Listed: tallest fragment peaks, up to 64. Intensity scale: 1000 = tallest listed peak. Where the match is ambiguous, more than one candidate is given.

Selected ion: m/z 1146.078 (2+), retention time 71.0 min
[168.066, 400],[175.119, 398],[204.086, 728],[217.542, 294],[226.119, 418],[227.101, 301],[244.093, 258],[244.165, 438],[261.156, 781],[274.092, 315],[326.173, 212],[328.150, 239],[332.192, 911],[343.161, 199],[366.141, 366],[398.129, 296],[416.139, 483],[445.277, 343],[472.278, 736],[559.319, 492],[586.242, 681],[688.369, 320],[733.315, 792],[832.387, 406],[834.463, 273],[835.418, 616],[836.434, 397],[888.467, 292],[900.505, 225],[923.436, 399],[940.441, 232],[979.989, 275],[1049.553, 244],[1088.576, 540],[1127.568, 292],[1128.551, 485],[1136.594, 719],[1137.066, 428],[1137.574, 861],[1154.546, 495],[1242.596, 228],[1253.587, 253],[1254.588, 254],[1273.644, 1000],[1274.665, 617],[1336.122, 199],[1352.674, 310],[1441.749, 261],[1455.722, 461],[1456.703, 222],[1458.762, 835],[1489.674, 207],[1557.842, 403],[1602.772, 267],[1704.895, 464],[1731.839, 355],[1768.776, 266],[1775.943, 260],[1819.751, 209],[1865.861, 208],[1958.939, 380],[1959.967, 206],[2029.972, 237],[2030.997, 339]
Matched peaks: 261.156 y2; 332.192 y3; 445.277 y4; 559.319 y5; 688.369 y6; 835.418 y7; 1049.553 y9; 1136.594 y10; 1273.644 y11; 1088.576 y20++; 244.093 b3; 416.139 b5; 586.242 b7; 733.315 b8; 832.387 b9; 1242.596 b12; 1456.703 b14; 1959.967 b18; 2030.997 b19; 1441.749 y12-H2O; 398.129 b5-H2O; 1137.066 parent-H2O++; 1137.574 parent-NH3++; 343.161 int AGDV
ID: DGAGDVAFVK(cm)HSTIFENLANK
ID confidence: favoured, 75%

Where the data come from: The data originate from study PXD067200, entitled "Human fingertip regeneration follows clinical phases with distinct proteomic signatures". Sample origin: Homo sapiens. The sample: material: wound fluid; clinical group: fingertip amputation wound; treatment: silicone finger cap. The enzyme used for digestion was trypsin. Instrument | Q Exactive HF.